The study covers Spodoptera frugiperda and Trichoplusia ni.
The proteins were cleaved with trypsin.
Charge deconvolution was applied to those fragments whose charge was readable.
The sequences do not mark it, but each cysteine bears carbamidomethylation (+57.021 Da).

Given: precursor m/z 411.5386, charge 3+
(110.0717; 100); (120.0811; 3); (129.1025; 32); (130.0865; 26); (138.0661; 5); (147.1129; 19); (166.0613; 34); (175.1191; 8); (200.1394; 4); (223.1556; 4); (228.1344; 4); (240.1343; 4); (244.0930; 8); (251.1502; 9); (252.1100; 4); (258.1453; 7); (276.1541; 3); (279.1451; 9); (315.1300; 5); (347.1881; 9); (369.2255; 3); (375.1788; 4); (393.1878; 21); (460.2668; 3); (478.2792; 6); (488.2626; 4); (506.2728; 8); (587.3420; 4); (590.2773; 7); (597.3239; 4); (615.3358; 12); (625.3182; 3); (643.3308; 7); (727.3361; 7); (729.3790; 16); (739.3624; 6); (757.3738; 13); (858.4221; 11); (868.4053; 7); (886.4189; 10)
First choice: (fo)-HLNLHNEAEK
Estimated probability: 90%
Modified residues: formylation on the N-terminus | Elemental formula: C52H81N17O18 | Bonds covered: 9 of 9
Explained peaks:
- y1 +K, 147.1129
- y2 +E, 276.1541
- y3 +A, 347.1881
- y5 +NE, 590.2773
- y6 +H, 727.3361
- b1 +(fo)-H, 166.0613
- b2 +L, 279.1451
- b3 +N, 393.1878
- b4 +L, 506.2728
- b5 +H, 643.3308
- b6 +N, 757.3738
- b7 +E, 886.4189
- y1-18, 129.1025
- y1-17, 130.0865
- y2-18, 258.1453
- b3-18, 375.1788
- b4-18, 488.2626
- b5-18, 625.3182
- b6-18, 739.3624
- b7-18, 868.4053
- a1, 138.0661
- a2, 251.1502
- a4, 478.2792
- a5, 615.3358
- a6, 729.3790
- a7, 858.4221
- LN-28 internal, 200.1394
- LN internal, 228.1344
- NE internal, 244.0930
- HN internal, 252.1100
- NEA internal, 315.1300
- imm. H, 110.0717